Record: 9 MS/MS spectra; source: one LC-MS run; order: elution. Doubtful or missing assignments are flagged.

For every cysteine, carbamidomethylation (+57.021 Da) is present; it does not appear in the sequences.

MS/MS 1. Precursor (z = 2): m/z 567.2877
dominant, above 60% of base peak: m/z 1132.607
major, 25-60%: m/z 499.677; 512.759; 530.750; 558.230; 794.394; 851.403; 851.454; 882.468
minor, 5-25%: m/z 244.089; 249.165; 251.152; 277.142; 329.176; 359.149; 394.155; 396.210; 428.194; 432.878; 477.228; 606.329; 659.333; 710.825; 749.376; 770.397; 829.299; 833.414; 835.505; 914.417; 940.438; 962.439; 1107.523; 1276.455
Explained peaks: no assignments
Top candidate: unassigned
Measured neutral mass: 1132.561 Da

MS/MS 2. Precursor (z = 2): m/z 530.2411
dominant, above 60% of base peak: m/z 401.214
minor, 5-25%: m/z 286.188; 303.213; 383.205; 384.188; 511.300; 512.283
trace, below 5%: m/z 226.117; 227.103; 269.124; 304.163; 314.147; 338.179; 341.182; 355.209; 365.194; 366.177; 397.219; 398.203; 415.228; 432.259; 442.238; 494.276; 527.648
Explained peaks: no assignments
Top candidate: unknown
Measured neutral mass: 1058.468 Da

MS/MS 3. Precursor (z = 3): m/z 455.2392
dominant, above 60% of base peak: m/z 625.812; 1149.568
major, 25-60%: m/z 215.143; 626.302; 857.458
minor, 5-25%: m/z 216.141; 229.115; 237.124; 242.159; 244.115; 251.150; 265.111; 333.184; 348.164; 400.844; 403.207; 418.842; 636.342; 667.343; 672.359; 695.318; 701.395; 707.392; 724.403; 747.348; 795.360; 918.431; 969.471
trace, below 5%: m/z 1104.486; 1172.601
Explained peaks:
333.18	y3 +SAR
857.46	y8
1149.57	y10 +YE
625.81	y11(2+) +T
215.14	b2 +LT
244.12	y5-H2O(2+)
969.47	y9-NH3
Top candidate: LTYEPVRGDSAR - fair
Measured neutral mass: 1362.696 Da

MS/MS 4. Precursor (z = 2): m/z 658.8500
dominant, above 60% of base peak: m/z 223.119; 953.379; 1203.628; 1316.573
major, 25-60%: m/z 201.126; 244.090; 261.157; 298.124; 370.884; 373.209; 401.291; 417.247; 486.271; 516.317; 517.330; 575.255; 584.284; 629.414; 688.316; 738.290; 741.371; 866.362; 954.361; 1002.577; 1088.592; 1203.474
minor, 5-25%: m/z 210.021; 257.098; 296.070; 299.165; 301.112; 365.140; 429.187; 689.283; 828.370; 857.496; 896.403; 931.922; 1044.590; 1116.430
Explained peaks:
261.16	y2 +NK
417.25	y4 +GV
516.32	y5 +V
857.50	y8 +EVI
1088.59	y11 +SGS
1203.63	y12 +D
688.32	b7
201.13	a2
Top candidate: IDSGSEVIVGVNK - good
Mods: none
Chemical formula: C56H97N15O21
Precursor mass error: -9.8 ppm
Matched intensity: 23%
Bonds covered: 7 of 12
Measured neutral mass: 1315.685 Da

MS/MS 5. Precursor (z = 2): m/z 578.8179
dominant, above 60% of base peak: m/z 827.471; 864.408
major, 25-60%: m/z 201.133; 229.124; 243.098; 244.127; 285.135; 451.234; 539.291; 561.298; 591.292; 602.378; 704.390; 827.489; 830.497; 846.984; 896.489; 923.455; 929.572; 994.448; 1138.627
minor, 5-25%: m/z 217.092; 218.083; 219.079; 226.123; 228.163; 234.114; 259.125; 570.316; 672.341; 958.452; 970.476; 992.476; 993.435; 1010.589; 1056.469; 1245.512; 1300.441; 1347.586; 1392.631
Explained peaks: no assignments
Top candidate: no confident match
Measured neutral mass: 1155.621 Da

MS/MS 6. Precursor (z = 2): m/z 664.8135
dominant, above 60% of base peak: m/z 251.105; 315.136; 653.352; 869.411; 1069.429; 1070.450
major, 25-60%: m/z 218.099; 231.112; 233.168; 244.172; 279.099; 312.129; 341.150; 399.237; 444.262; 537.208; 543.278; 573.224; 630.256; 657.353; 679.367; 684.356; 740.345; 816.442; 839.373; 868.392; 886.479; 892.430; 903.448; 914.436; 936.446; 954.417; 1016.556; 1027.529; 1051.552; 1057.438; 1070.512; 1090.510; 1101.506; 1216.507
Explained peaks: no assignments
Top candidate: unknown
Measured neutral mass: 1327.612 Da

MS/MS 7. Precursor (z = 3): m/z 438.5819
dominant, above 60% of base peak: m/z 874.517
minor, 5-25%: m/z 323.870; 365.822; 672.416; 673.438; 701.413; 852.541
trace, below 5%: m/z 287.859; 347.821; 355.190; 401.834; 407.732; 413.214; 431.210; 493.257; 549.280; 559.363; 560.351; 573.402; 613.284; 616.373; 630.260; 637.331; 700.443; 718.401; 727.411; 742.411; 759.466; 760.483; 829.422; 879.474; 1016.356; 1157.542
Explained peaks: no assignments
Top candidate: unidentified
Measured neutral mass: 1312.724 Da

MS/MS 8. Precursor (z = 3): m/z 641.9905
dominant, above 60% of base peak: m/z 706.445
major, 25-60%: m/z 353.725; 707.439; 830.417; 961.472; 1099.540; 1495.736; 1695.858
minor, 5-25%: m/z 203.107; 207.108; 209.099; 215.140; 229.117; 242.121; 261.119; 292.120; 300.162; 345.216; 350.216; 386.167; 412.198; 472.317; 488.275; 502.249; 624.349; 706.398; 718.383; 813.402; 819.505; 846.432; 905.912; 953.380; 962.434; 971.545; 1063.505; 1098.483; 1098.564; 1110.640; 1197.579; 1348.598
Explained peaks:
830.42	y8
961.47	y9 +M
1197.58	y11 +VH
1495.74	y14 +NAI
1695.86	y16 +AE
905.91	y17(2+) +D
229.12	b2 +LD
813.40	y8-NH3
350.22	int(IVH)
386.17	int(AENA)
Top candidate: LDAENAIVHMGGQWLGGR - tentative
Measured neutral mass: 1922.950 Da

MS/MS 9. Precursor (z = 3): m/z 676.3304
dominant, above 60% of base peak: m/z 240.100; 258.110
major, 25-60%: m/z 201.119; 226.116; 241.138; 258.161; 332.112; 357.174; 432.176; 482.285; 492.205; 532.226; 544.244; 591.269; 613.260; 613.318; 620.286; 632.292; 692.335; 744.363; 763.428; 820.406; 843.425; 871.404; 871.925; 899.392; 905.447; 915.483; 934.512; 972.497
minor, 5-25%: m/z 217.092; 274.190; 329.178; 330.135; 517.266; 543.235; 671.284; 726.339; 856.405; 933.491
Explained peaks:
613.32	y5
744.36	y6 +M
843.43	y7 +V
871.40	y15(2+)
258.16	a2
Top candidate: WVPQMADQVEVMMGIHR - good
Mods: none
Chemical formula: C88H139N25O24S3
Precursor mass error: +5.3 ppm
Matched intensity: 15%
Bonds covered: 4 of 16
Measured neutral mass: 2025.969 Da

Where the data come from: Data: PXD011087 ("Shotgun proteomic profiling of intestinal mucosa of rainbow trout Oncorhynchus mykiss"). Sample: Oncorhynchus mykiss. The sample: material: posterior intestinal mucosa; treatment: mock exposure (sterile tryptic soya broth); time: 3 days post exposure; extract: FASP tryptic digest. The digest was prepared with trypsin. Data were collected on TripleTOF 5600.